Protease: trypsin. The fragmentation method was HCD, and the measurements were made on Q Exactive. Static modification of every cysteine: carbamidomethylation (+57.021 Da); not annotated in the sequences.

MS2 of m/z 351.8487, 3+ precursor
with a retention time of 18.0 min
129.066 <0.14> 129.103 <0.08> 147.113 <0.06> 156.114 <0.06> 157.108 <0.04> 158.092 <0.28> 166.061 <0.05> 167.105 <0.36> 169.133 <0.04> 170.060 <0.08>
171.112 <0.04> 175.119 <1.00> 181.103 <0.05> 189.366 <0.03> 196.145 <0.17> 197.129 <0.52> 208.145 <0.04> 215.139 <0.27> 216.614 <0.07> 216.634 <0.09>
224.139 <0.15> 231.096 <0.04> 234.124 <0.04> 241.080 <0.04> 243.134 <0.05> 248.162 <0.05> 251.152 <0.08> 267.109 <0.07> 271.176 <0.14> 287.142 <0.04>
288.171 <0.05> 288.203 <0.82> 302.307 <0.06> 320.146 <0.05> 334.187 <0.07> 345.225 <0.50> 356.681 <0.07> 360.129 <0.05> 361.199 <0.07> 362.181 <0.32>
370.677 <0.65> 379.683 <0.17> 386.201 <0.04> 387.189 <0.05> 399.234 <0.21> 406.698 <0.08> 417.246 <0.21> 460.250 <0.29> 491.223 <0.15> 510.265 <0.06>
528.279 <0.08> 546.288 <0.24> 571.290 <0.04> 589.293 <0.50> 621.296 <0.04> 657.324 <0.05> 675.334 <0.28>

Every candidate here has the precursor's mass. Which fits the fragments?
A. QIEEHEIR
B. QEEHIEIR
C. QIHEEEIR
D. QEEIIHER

(C)

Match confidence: confident
Identified fragments: 175.119 [y1], 288.203 [y2], 362.181 [b3-17], 675.334 [y5], 158.092 [y1-17], 215.139 [int. EI-28], 546.288 [y4], 399.234 [y3-18], 417.246 [y3], 224.139 [b2-18], 491.223 [b4-17], 271.176 [y2-17], 528.279 [y4-18], 406.698 [y6(2+)], 251.152 [int. IH], 361.199 [b3-18], 267.109 [int. HE], 181.103 [b3-18(2+)], 657.324 [y5-18], 243.134 [int. EI], 157.108 [y1-18]